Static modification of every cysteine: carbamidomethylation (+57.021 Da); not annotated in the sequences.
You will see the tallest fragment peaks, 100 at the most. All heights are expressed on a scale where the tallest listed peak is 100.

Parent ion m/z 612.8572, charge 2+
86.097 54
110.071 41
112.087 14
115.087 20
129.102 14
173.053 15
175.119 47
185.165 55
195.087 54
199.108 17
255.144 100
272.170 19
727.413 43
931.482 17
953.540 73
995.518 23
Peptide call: LVERAEALAPR - 0.90
Mods: none
Theoretical neutral mass: 1223.6986 Da
Mass error: +1.0 ppm
Matched intensity: 71%
Bonds covered: 3 of 10
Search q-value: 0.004
Residues whose order the peaks leave open: L1-R4, A5-A9
Fragment annotation: 86.097 imm L/I | 112.087 imm R-NH3 | 175.119 y1 | 185.165 a2 | 255.144 y2-NH3 | 272.170 y2 | 727.413 y7 | 953.540 b9 | 995.518 y9-NH3

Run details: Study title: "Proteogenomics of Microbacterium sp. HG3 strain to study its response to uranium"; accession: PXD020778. Species: Microbacterium sp. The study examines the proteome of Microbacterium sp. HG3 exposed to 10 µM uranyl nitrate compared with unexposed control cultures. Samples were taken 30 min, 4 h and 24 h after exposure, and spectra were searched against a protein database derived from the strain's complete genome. Proteins were separated by SDS-PAGE, gel bands were excised and digested with trypsin, and peptides were analysed by nanoLC-MS/MS with a 180-min gradient on a Q Exactive HF. Conditions of this sample: strain: HG3. Digestion was done with trypsin. MS used: Q Exactive HF.